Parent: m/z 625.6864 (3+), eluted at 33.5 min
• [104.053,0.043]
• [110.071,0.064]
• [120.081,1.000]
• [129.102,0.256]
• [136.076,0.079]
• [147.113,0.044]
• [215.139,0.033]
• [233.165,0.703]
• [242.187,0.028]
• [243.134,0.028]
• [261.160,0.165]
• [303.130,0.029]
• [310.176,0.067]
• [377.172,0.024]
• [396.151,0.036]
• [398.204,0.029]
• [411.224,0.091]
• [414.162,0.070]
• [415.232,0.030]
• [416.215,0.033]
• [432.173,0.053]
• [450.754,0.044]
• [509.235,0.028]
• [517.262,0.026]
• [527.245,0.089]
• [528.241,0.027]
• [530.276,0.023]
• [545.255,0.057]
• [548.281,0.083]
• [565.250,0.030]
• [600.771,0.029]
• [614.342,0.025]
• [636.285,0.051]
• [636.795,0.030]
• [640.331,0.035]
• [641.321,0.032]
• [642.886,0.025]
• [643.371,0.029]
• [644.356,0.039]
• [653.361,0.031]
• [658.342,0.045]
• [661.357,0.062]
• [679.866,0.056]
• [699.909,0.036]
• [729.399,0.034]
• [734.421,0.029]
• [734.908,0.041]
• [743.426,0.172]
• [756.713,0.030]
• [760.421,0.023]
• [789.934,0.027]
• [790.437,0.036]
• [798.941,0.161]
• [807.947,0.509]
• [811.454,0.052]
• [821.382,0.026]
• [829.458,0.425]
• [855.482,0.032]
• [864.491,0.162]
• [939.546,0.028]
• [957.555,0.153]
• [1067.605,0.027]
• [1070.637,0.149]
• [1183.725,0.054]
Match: FLESNTLLKPAIHTYK (99%)
Elemental formula: C88H139N21O24; Monoisotopic mass: 1874.0302 Da; Precursor error: +3.8 ppm; Matched intensity: 80%; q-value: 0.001; Protein match: Transcriptional regulator, MarR family with acetyltransferase activity (Amuc_0834, B2UQD2); Protein positions: 276-291; Observed mass: 1874.037 Da; Cleavage: one end was not made by the enzyme; Order not shown by the fragments: P10-I12
Fragment annotation:
• [104.053,0.043] (?)
• [110.071,0.064] (imm(H))
• [120.081,1.000] (imm(F))
• [129.102,0.256] (y1-H2O)
• [136.076,0.079] (imm(Y))
• [147.113,0.044] (y1)
• [215.139,0.033] (int TL)
• [233.165,0.703] (a2)
• [242.187,0.028] (int LK)
• [243.134,0.028] (int LE)
• [261.160,0.165] (b2)
• [303.130,0.029] (int SNT)
• [310.176,0.067] (y2)
• [377.172,0.024] (?)
• [396.151,0.036] (?)
• [398.204,0.029] (?)
• [411.224,0.091] (y3)
• [414.162,0.070] (?)
• [415.232,0.030] (y7^2)
• [416.215,0.033] (int SNTL)
• [432.173,0.053] (int ESNT)
• [450.754,0.044] (?)
• [509.235,0.028] (?)
• [517.262,0.026] (?)
• [527.245,0.089] (?)
• [528.241,0.027] (?)
• [530.276,0.023] (y4-H2O)
• [545.255,0.057] (?)
• [548.281,0.083] (y4)
• [565.250,0.030] (?)
• [600.771,0.029] (?)
• [614.342,0.025] (?)
• [636.285,0.051] (?)
• [636.795,0.030] (?)
• [640.331,0.035] (?)
• [641.321,0.032] (?)
• [642.886,0.025] (y11^2)
• [643.371,0.029] (?)
• [644.356,0.039] (?)
• [653.361,0.031] (?)
• [658.342,0.045] (?)
• [661.357,0.062] (?)
• [679.866,0.056] (?)
• [699.909,0.036] (y12^2)
• [729.399,0.034] (?)
• [734.421,0.029] (y13-H2O^2)
• [734.908,0.041] (y13-NH3^2)
• [743.426,0.172] (y13^2)
• [756.713,0.030] (?)
• [760.421,0.023] (?)
• [789.934,0.027] (?)
• [790.437,0.036] (?)
• [798.941,0.161] (y14-H2O^2)
• [807.947,0.509] (y14^2)
• [811.454,0.052] (y7-H2O)
• [821.382,0.026] (?)
• [829.458,0.425] (y7)
• [855.482,0.032] (y15-H2O^2)
• [864.491,0.162] (y15^2)
• [939.546,0.028] (y8-H2O)
• [957.555,0.153] (y8)
• [1067.605,0.027] (?)
• [1070.637,0.149] (y9)
• [1183.725,0.054] (y10)

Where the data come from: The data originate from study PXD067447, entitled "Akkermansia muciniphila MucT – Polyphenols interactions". The specimen is from Akkermansia muciniphila ATCC BAA-835. Sample details: strain: MucT (ATCC BAA-835); material: cells; medium: basal medium; treatment: vehicle control; time: 12 h. The enzyme used for digestion was trypsin. Run on Orbitrap Exploris 480, fragmented with HCD.